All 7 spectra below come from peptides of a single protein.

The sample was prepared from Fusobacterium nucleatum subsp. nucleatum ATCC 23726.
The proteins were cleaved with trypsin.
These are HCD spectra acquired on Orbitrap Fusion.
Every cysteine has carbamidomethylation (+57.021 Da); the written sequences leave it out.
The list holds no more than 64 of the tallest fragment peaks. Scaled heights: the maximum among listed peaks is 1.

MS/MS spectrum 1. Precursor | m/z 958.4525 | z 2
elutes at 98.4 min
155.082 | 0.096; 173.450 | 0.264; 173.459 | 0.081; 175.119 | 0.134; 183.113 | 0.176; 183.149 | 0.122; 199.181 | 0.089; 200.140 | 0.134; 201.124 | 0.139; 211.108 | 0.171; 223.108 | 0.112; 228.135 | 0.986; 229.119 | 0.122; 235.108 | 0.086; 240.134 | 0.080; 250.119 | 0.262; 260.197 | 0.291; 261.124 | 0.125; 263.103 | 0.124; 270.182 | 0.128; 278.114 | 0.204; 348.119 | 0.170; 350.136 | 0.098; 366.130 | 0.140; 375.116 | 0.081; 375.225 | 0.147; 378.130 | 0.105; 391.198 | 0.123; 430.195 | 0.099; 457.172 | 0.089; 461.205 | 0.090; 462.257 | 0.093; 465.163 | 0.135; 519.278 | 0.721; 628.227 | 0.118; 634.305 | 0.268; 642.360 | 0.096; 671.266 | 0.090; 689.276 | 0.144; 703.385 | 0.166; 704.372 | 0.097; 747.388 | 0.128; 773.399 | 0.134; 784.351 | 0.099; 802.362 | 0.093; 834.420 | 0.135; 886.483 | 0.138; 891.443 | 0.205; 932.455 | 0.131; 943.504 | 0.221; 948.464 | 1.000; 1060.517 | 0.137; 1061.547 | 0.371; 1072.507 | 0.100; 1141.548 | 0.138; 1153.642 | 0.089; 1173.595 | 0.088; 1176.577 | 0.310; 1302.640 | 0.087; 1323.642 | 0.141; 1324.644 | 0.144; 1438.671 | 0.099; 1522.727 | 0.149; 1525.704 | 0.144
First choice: INYSDFDIGGSLDGSDLK
Chance of being right: 0.99
Assigned peaks:
155.082 | 0.096 unknown; 173.450 | 0.264 unknown; 173.459 | 0.081 unknown; 175.119 | 0.134 unknown; 183.113 | 0.176 internal SL-H2O; 183.149 | 0.122 unknown; 199.181 | 0.089 unknown; 200.140 | 0.134 a2; 201.124 | 0.139 internal SL; 211.108 | 0.171 b2-NH3; 223.108 | 0.112 unknown; 228.135 | 0.986 b2; 229.119 | 0.122 internal DI; 235.108 | 0.086 internal DF-CO; 240.134 | 0.080 unknown; 250.119 | 0.262 internal NY-CO; 260.197 | 0.291 y2; 261.124 | 0.125 unknown; 263.103 | 0.124 internal DF; 270.182 | 0.128 unknown; 278.114 | 0.204 internal NY; 348.119 | 0.170 internal YSD-H2O; 350.136 | 0.098 internal SDF; 366.130 | 0.140 internal YSD; 375.116 | 0.081 internal DGSD; 375.225 | 0.147 y3; 378.130 | 0.105 internal DFD; 391.198 | 0.123 b3; 430.195 | 0.099 unknown; 457.172 | 0.089 unknown; 461.205 | 0.090 b4-NH3; 462.257 | 0.093 y4; 465.163 | 0.135 internal SDFD; 519.278 | 0.721 y5; 628.227 | 0.118 unknown; 634.305 | 0.268 y6; 642.360 | 0.096 unknown; 671.266 | 0.090 unknown; 689.276 | 0.144 unknown; 703.385 | 0.166 unknown; 704.372 | 0.097 unknown; 747.388 | 0.128 y7; 773.399 | 0.134 unknown; 784.351 | 0.099 unknown; 802.362 | 0.093 unknown; 834.420 | 0.135 y8; 886.483 | 0.138 unknown; 891.443 | 0.205 y9; 932.455 | 0.131 unknown; 943.504 | 0.221 unknown; 948.464 | 1.000 y10; 1060.517 | 0.137 unknown; 1061.547 | 0.371 y11; 1072.507 | 0.100 unknown; 1141.548 | 0.138 unknown; 1153.642 | 0.089 unknown; 1173.595 | 0.088 unknown; 1176.577 | 0.310 y12; 1302.640 | 0.087 unknown; 1323.642 | 0.141 y13; 1324.644 | 0.144 y13 isotope; 1438.671 | 0.099 y14; 1522.727 | 0.149 unknown; 1525.704 | 0.144 y15

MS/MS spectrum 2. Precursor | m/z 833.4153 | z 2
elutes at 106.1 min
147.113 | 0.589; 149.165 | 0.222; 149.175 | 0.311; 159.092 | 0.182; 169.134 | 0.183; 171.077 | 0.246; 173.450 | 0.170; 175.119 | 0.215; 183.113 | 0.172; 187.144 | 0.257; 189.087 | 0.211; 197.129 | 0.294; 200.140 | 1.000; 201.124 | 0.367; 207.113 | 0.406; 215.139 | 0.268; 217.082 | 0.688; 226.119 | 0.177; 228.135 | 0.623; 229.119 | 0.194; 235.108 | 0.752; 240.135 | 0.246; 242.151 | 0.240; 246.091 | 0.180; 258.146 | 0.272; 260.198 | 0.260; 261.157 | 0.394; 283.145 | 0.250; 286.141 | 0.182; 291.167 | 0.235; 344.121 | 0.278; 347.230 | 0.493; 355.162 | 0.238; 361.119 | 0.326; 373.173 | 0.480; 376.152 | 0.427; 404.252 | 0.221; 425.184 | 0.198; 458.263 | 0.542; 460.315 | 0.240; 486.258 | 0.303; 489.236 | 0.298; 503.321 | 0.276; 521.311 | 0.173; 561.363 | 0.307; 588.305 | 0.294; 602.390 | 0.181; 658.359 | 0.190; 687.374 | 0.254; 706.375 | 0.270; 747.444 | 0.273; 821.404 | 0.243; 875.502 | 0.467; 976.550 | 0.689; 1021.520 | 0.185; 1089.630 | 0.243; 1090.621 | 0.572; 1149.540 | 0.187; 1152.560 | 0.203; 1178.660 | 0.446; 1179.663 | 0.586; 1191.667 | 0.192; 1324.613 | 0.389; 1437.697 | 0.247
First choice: TDMNDLTGAWTLSIK
Chance of being right: 0.99
Assigned peaks:
147.113 | 0.589 y1; 149.165 | 0.222 unknown; 149.175 | 0.311 unknown; 159.092 | 0.182 immonium W; 169.134 | 0.183 unknown; 171.077 | 0.246 unknown; 173.450 | 0.170 unknown; 175.119 | 0.215 unknown; 183.113 | 0.172 unknown; 187.144 | 0.257 unknown; 189.087 | 0.211 a2; 197.129 | 0.294 unknown; 200.140 | 1.000 unknown; 201.124 | 0.367 unknown; 207.113 | 0.406 unknown; 215.139 | 0.268 unknown; 217.082 | 0.688 b2; 226.119 | 0.177 unknown; 228.135 | 0.623 unknown; 229.119 | 0.194 unknown; 235.108 | 0.752 unknown; 240.135 | 0.246 unknown; 242.151 | 0.240 unknown; 246.091 | 0.180 unknown; 258.146 | 0.272 unknown; 260.198 | 0.260 y2; 261.157 | 0.394 unknown; 283.145 | 0.250 unknown; 286.141 | 0.182 unknown; 291.167 | 0.235 unknown; 344.121 | 0.278 unknown; 347.230 | 0.493 y3; 355.162 | 0.238 unknown; 361.119 | 0.326 internal DMN; 373.173 | 0.480 unknown; 376.152 | 0.427 unknown; 404.252 | 0.221 unknown; 425.184 | 0.198 unknown; 458.263 | 0.542 unknown; 460.315 | 0.240 y4; 486.258 | 0.303 unknown; 489.236 | 0.298 unknown; 503.321 | 0.276 unknown; 521.311 | 0.173 unknown; 561.363 | 0.307 y5; 588.305 | 0.294 unknown; 602.390 | 0.181 unknown; 658.359 | 0.190 unknown; 687.374 | 0.254 unknown; 706.375 | 0.270 unknown; 747.444 | 0.273 y6; 821.404 | 0.243 unknown; 875.502 | 0.467 y8; 976.550 | 0.689 y9; 1021.520 | 0.185 unknown; 1089.630 | 0.243 y10; 1090.621 | 0.572 unknown; 1149.540 | 0.187 unknown; 1152.560 | 0.203 unknown; 1178.660 | 0.446 unknown; 1179.663 | 0.586 unknown; 1191.667 | 0.192 unknown; 1324.613 | 0.389 unknown; 1437.697 | 0.247 unknown
Probable co-eluting peptide: KEDIPVLANYFLNK (2+), giving b2 258.146, y2 261.157, b3 373.173, b4 486.258, y4 521.311, y10 1178.660

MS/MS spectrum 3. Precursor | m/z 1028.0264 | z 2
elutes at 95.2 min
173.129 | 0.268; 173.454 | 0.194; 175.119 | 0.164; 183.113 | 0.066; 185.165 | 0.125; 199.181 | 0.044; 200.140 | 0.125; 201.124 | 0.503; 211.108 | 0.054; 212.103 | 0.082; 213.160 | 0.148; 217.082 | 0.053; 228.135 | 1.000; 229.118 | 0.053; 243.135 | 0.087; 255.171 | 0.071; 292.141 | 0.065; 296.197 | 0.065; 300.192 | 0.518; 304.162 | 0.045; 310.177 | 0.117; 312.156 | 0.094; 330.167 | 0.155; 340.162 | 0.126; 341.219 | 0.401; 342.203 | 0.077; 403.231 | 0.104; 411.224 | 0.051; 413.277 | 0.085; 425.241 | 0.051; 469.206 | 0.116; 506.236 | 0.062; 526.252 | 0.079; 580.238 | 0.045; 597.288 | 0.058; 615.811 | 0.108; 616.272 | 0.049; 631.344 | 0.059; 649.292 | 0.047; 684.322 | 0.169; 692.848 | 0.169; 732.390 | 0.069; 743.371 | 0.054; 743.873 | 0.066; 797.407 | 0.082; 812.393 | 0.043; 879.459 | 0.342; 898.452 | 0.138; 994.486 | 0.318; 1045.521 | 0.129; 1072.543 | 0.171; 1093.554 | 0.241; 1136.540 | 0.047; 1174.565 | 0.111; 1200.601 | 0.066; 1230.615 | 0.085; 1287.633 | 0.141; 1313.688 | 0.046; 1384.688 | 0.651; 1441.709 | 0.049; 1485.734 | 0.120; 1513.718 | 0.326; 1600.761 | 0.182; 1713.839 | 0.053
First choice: SIVLEPNQEFTLSASEYK
Chance of being right: 0.90
Assigned peaks:
173.129 | 0.268 a2; 173.454 | 0.194 unknown; 175.119 | 0.164 unknown; 183.113 | 0.066 b2-H2O; 185.165 | 0.125 unknown; 199.181 | 0.044 unknown; 200.140 | 0.125 unknown; 201.124 | 0.503 b2; 211.108 | 0.054 unknown; 212.103 | 0.082 unknown; 213.160 | 0.148 unknown; 217.082 | 0.053 unknown; 228.135 | 1.000 unknown; 229.118 | 0.053 unknown; 243.135 | 0.087 unknown; 255.171 | 0.071 unknown; 292.141 | 0.065 unknown; 296.197 | 0.065 unknown; 300.192 | 0.518 b3; 304.162 | 0.045 unknown; 310.177 | 0.117 y2; 312.156 | 0.094 unknown; 330.167 | 0.155 unknown; 340.162 | 0.126 internal PNQ; 341.219 | 0.401 unknown; 342.203 | 0.077 internal VLE; 403.231 | 0.104 unknown; 411.224 | 0.051 unknown; 413.277 | 0.085 b4; 425.241 | 0.051 unknown; 469.206 | 0.116 internal EPNQ; 506.236 | 0.062 unknown; 526.252 | 0.079 y4; 580.238 | 0.045 unknown; 597.288 | 0.058 y5; 615.811 | 0.108 unknown; 616.272 | 0.049 internal PNQEF; 631.344 | 0.059 unknown; 649.292 | 0.047 unknown; 684.322 | 0.169 y6; 692.848 | 0.169 unknown; 732.390 | 0.069 unknown; 743.371 | 0.054 unknown; 743.873 | 0.066 unknown; 797.407 | 0.082 y7; 812.393 | 0.043 unknown; 879.459 | 0.342 unknown; 898.452 | 0.138 y8; 994.486 | 0.318 unknown; 1045.521 | 0.129 y9; 1072.543 | 0.171 unknown; 1093.554 | 0.241 unknown; 1136.540 | 0.047 unknown; 1174.565 | 0.111 y10; 1200.601 | 0.066 unknown; 1230.615 | 0.085 unknown; 1287.633 | 0.141 unknown; 1313.688 | 0.046 unknown; 1384.688 | 0.651 unknown; 1441.709 | 0.049 unknown; 1485.734 | 0.120 unknown; 1513.718 | 0.326 y13; 1600.761 | 0.182 unknown; 1713.839 | 0.053 unknown
Probable co-eluting peptide: INIIDTPGHVDFTVEVER (2+), giving y1 175.119, b2 228.135, y2 304.162, b3 341.219, y3 403.231, y5 631.344, y6 732.390, y7 879.459, y8 994.486, y9 1093.554, y10 1230.615, y11 1287.633, y12 1384.688, y13 1485.734, y14 1600.761, y15 1713.839

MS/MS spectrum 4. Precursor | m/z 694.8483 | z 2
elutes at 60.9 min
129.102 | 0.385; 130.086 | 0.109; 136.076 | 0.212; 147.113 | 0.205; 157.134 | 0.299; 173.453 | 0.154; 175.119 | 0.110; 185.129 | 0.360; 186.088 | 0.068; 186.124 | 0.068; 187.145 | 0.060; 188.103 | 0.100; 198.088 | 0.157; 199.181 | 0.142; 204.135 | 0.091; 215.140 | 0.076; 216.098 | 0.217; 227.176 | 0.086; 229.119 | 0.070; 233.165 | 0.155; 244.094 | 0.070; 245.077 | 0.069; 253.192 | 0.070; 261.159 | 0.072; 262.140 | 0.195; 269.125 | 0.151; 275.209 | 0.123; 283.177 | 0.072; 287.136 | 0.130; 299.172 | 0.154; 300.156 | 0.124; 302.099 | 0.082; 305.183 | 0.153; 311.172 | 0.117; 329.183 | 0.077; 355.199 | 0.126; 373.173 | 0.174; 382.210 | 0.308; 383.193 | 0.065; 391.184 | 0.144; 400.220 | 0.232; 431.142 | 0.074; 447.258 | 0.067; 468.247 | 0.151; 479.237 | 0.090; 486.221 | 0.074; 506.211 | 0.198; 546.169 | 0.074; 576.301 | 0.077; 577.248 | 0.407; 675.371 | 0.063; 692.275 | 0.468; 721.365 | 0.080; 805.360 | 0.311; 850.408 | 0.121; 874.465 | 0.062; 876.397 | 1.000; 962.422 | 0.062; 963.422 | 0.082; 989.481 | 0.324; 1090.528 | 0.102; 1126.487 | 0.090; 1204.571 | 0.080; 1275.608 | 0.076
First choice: IANTIAIDADEDK
Chance of being right: 0.99
Assigned peaks:
129.102 | 0.385 y1-H2O; 130.086 | 0.109 y1-NH3; 136.076 | 0.212 unknown; 147.113 | 0.205 y1; 157.134 | 0.299 a2; 173.453 | 0.154 unknown; 175.119 | 0.110 unknown; 185.129 | 0.360 b2; 186.088 | 0.068 internal AN; 186.124 | 0.068 unknown; 187.145 | 0.060 internal TI-CO; 188.103 | 0.100 internal NT-CO; 198.088 | 0.157 internal NT-H2O; 199.181 | 0.142 unknown; 204.135 | 0.091 unknown; 215.140 | 0.076 internal TI; 216.098 | 0.217 internal NT; 227.176 | 0.086 unknown; 229.119 | 0.070 internal ID; 233.165 | 0.155 unknown; 244.094 | 0.070 unknown; 245.077 | 0.069 internal DE; 253.192 | 0.070 unknown; 261.159 | 0.072 unknown; 262.140 | 0.195 y2; 269.125 | 0.151 internal ANT-H2O; 275.209 | 0.123 unknown; 283.177 | 0.072 unknown; 287.136 | 0.130 internal ANT; 299.172 | 0.154 b3; 300.156 | 0.124 internal AID; 302.099 | 0.082 internal DAD; 305.183 | 0.153 unknown; 311.172 | 0.117 internal NTI-H2O; 329.183 | 0.077 internal NTI; 355.199 | 0.126 unknown; 373.173 | 0.174 y3-H2O; 382.210 | 0.308 b4-H2O; 383.193 | 0.065 b4-NH3; 391.184 | 0.144 y3; 400.220 | 0.232 b4; 431.142 | 0.074 internal DADE; 447.258 | 0.067 unknown; 468.247 | 0.151 unknown; 479.237 | 0.090 unknown; 486.221 | 0.074 unknown; 506.211 | 0.198 y4; 546.169 | 0.074 unknown; 576.301 | 0.077 unknown; 577.248 | 0.407 y5; 675.371 | 0.063 unknown; 692.275 | 0.468 y6; 721.365 | 0.080 unknown; 805.360 | 0.311 y7; 850.408 | 0.121 unknown; 874.465 | 0.062 unknown; 876.397 | 1.000 y8; 962.422 | 0.062 unknown; 963.422 | 0.082 unknown; 989.481 | 0.324 y9; 1090.528 | 0.102 y10; 1126.487 | 0.090 unknown; 1204.571 | 0.080 y11; 1275.608 | 0.076 y12

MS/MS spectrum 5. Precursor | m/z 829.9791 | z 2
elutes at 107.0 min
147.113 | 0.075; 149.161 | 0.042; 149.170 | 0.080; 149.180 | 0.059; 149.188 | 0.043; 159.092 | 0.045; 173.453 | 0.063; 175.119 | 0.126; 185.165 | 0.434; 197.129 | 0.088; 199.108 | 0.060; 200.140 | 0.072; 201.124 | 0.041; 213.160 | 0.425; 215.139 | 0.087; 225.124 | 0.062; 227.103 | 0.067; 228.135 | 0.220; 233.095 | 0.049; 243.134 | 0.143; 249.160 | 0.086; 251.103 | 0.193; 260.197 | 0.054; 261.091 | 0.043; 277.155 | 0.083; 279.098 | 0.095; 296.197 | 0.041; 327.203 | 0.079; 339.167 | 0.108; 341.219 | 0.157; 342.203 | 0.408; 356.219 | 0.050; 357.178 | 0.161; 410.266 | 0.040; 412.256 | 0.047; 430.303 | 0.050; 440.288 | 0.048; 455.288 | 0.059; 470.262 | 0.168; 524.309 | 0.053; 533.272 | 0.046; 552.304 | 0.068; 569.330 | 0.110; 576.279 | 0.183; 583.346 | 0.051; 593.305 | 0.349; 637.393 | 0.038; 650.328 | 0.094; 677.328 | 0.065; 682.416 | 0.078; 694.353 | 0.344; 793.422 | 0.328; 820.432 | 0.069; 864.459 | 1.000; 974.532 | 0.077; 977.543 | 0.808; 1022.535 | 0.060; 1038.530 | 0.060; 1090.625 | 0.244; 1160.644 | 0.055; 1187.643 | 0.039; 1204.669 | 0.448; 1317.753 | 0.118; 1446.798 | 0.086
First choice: VIEINLIAVTPGTYR
Chance of being right: 0.99
Assigned peaks:
147.113 | 0.075 unknown; 149.161 | 0.042 unknown; 149.170 | 0.080 unknown; 149.180 | 0.059 unknown; 149.188 | 0.043 unknown; 159.092 | 0.045 unknown; 173.453 | 0.063 unknown; 175.119 | 0.126 y1; 185.165 | 0.434 a2; 197.129 | 0.088 unknown; 199.108 | 0.060 internal TP; 200.140 | 0.072 internal IN-CO; 201.124 | 0.041 internal VT; 213.160 | 0.425 b2; 215.139 | 0.087 internal IE-CO; 225.124 | 0.062 internal IE-H2O; 227.103 | 0.067 unknown; 228.135 | 0.220 internal IN; 233.095 | 0.049 unknown; 243.134 | 0.143 internal IE; 249.160 | 0.086 unknown; 251.103 | 0.193 unknown; 260.197 | 0.054 unknown; 261.091 | 0.043 unknown; 277.155 | 0.083 unknown; 279.098 | 0.095 unknown; 296.197 | 0.041 unknown; 327.203 | 0.079 unknown; 339.167 | 0.108 internal EIN-H2O; 341.219 | 0.157 internal INL; 342.203 | 0.408 b3; 356.219 | 0.050 internal IEI; 357.178 | 0.161 internal EIN; 410.266 | 0.040 unknown; 412.256 | 0.047 internal NLIA; 430.303 | 0.050 unknown; 440.288 | 0.048 unknown; 455.288 | 0.059 b4; 470.262 | 0.168 internal IEIN; 524.309 | 0.053 unknown; 533.272 | 0.046 unknown; 552.304 | 0.068 b5-NH3; 569.330 | 0.110 b5; 576.279 | 0.183 y5-NH3; 583.346 | 0.051 unknown; 593.305 | 0.349 y5; 637.393 | 0.038 unknown; 650.328 | 0.094 unknown; 677.328 | 0.065 y6-NH3; 682.416 | 0.078 b6; 694.353 | 0.344 y6; 793.422 | 0.328 y7; 820.432 | 0.069 unknown; 864.459 | 1.000 y8; 974.532 | 0.077 unknown; 977.543 | 0.808 y9; 1022.535 | 0.060 unknown; 1038.530 | 0.060 unknown; 1090.625 | 0.244 y10; 1160.644 | 0.055 unknown; 1187.643 | 0.039 y11-NH3; 1204.669 | 0.448 y11; 1317.753 | 0.118 y12; 1446.798 | 0.086 y13

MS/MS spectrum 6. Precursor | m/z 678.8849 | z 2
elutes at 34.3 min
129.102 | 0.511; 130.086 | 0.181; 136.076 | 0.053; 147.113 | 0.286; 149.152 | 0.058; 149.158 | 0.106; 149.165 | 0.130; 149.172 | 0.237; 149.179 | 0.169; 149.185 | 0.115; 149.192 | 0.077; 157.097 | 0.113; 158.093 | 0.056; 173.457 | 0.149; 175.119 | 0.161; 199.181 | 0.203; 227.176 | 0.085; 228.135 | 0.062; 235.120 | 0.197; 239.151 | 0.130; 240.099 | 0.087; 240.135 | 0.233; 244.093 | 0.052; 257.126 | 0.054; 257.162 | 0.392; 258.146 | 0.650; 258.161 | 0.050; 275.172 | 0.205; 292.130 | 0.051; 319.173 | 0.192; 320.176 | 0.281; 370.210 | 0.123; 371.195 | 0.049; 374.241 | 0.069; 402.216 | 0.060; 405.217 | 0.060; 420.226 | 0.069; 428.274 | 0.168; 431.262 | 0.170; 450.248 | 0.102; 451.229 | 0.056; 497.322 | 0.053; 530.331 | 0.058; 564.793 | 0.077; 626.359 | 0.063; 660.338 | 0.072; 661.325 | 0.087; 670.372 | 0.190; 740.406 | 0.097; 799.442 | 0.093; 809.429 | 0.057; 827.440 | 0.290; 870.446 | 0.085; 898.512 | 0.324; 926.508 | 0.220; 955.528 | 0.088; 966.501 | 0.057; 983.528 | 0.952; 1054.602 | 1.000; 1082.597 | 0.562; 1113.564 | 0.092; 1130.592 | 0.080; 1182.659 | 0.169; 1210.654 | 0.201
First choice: IINRENSVGVQK
Chance of being right: 0.99
Assigned peaks:
129.102 | 0.511 y1-H2O; 130.086 | 0.181 y1-NH3; 136.076 | 0.053 unknown; 147.113 | 0.286 y1; 149.152 | 0.058 unknown; 149.158 | 0.106 unknown; 149.165 | 0.130 unknown; 149.172 | 0.237 unknown; 149.179 | 0.169 unknown; 149.185 | 0.115 unknown; 149.192 | 0.077 unknown; 157.097 | 0.113 internal VG; 158.093 | 0.056 unknown; 173.457 | 0.149 unknown; 175.119 | 0.161 unknown; 199.181 | 0.203 a2; 227.176 | 0.085 b2; 228.135 | 0.062 internal IN; 235.120 | 0.197 unknown; 239.151 | 0.130 unknown; 240.099 | 0.087 unknown; 240.135 | 0.233 unknown; 244.093 | 0.052 internal EN; 257.126 | 0.054 unknown; 257.162 | 0.392 y2-H2O; 258.146 | 0.650 y2-NH3; 258.161 | 0.050 unknown; 275.172 | 0.205 y2; 292.130 | 0.051 unknown; 319.173 | 0.192 unknown; 320.176 | 0.281 unknown; 370.210 | 0.123 unknown; 371.195 | 0.049 unknown; 374.241 | 0.069 y3; 402.216 | 0.060 unknown; 405.217 | 0.060 b7-H2O^2; 420.226 | 0.069 unknown; 428.274 | 0.168 unknown; 431.262 | 0.170 y4; 450.248 | 0.102 unknown; 451.229 | 0.056 unknown; 497.322 | 0.053 b4; 530.331 | 0.058 y5; 564.793 | 0.077 unknown; 626.359 | 0.063 b5; 660.338 | 0.072 unknown; 661.325 | 0.087 unknown; 670.372 | 0.190 precursor-NH3^2; 740.406 | 0.097 b6; 799.442 | 0.093 a7; 809.429 | 0.057 b7-H2O; 827.440 | 0.290 b7; 870.446 | 0.085 unknown; 898.512 | 0.324 a8; 926.508 | 0.220 b8; 955.528 | 0.088 a9; 966.501 | 0.057 b9-NH3; 983.528 | 0.952 b9; 1054.602 | 1.000 a10; 1082.597 | 0.562 b10; 1113.564 | 0.092 y10-NH3; 1130.592 | 0.080 y10; 1182.659 | 0.169 a11; 1210.654 | 0.201 b11

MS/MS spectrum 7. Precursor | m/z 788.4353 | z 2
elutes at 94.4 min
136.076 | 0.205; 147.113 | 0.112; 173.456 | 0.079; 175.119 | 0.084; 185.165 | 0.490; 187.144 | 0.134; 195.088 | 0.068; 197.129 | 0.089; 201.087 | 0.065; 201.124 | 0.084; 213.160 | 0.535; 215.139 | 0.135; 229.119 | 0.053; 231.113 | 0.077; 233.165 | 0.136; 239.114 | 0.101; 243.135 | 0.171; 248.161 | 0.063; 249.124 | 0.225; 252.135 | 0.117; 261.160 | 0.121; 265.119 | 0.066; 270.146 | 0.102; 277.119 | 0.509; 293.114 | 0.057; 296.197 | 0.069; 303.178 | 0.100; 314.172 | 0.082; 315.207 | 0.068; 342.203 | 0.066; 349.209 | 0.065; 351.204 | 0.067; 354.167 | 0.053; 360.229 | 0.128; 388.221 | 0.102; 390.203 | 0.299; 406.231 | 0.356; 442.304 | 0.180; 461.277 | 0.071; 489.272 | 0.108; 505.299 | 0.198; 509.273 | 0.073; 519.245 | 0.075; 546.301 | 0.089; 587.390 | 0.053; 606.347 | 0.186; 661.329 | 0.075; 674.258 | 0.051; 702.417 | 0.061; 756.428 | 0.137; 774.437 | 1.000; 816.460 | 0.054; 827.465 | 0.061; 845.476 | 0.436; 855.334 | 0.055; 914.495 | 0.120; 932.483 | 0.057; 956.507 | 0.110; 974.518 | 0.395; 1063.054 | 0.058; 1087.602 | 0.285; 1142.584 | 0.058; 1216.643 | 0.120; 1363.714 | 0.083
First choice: VLFELEAPATVGTTK
Chance of being right: 0.99
Assigned peaks:
136.076 | 0.205 unknown; 147.113 | 0.112 y1; 173.456 | 0.079 unknown; 175.119 | 0.084 unknown; 185.165 | 0.490 a2; 187.144 | 0.134 unknown; 195.088 | 0.068 unknown; 197.129 | 0.089 unknown; 201.087 | 0.065 internal EA; 201.124 | 0.084 internal TV; 213.160 | 0.535 b2; 215.139 | 0.135 internal EL-CO; 229.119 | 0.053 unknown; 231.113 | 0.077 unknown; 233.165 | 0.136 internal LF-CO; 239.114 | 0.101 unknown; 243.135 | 0.171 internal EL; 248.161 | 0.063 y2; 249.124 | 0.225 internal FE-CO; 252.135 | 0.117 internal PAT-H2O; 261.160 | 0.121 internal LF; 265.119 | 0.066 unknown; 270.146 | 0.102 internal PAT; 277.119 | 0.509 internal FE; 293.114 | 0.057 unknown; 296.197 | 0.069 unknown; 303.178 | 0.100 unknown; 314.172 | 0.082 internal LEA; 315.207 | 0.068 unknown; 342.203 | 0.066 unknown; 349.209 | 0.065 y3; 351.204 | 0.067 unknown; 354.167 | 0.053 unknown; 360.229 | 0.128 b3; 388.221 | 0.102 y4-H2O; 390.203 | 0.299 internal LFE; 406.231 | 0.356 y4; 442.304 | 0.180 unknown; 461.277 | 0.071 a4; 489.272 | 0.108 b4; 505.299 | 0.198 y5; 509.273 | 0.073 unknown; 519.245 | 0.075 internal FELE; 546.301 | 0.089 unknown; 587.390 | 0.053 unknown; 606.347 | 0.186 y6; 661.329 | 0.075 unknown; 674.258 | 0.051 unknown; 702.417 | 0.061 unknown; 756.428 | 0.137 y8-H2O; 774.437 | 1.000 y8; 816.460 | 0.054 unknown; 827.465 | 0.061 y9-H2O; 845.476 | 0.436 y9; 855.334 | 0.055 unknown; 914.495 | 0.120 unknown; 932.483 | 0.057 unknown; 956.507 | 0.110 y10-H2O; 974.518 | 0.395 y10; 1063.054 | 0.058 unknown; 1087.602 | 0.285 y11; 1142.584 | 0.058 unknown; 1216.643 | 0.120 y12; 1363.714 | 0.083 y13

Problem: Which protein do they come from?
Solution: Alpha-2-macroglobulin family protein (HMPREF0397_0223, D5RAI8).